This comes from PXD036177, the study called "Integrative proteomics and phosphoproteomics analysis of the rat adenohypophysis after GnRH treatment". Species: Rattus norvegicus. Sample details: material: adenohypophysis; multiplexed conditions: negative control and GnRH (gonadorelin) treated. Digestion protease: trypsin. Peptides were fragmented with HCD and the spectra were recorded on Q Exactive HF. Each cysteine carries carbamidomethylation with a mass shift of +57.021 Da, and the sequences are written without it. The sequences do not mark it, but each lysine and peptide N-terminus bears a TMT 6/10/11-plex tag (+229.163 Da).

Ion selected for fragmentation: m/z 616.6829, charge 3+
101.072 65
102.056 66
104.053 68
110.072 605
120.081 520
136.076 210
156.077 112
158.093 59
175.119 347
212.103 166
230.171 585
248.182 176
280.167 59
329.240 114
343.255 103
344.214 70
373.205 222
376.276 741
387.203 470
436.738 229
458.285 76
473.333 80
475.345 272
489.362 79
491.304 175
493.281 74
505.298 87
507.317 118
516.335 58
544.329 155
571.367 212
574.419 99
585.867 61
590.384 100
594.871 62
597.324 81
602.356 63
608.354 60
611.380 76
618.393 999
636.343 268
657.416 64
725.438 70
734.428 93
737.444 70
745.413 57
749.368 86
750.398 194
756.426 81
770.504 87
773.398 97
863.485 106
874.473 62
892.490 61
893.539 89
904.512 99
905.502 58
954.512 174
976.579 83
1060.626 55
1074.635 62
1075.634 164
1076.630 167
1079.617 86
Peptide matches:
1) FQMHVLLNEMK (99%)
Mods: only the fixed ones
Calculated mass: 1847.0203 Da
Protein: AMP deaminase 2 (Ampd2, Q02356)
Location: 332-342
Taxon: Rattus norvegicus
Precursor neutral mass: 1847.027 Da
Residues whose order the peaks leave open: F1-Q2, N8-E9
Ion assignments:
mz,ion
376.276,y1+
110.072,H immonium
230.171,whole tag
120.081,F immonium
387.203,b4++
636.343,b3+
436.738,b5++
750.398,y4+
1076.630,y7+ M+1
1075.634,y7+
507.317,y2+
863.485,y5+
773.398,b4+
505.298,b2+
976.579,y6+
493.281,b6++
104.053,M immonium
102.056,E immonium
101.072,Q immonium
608.354,a3+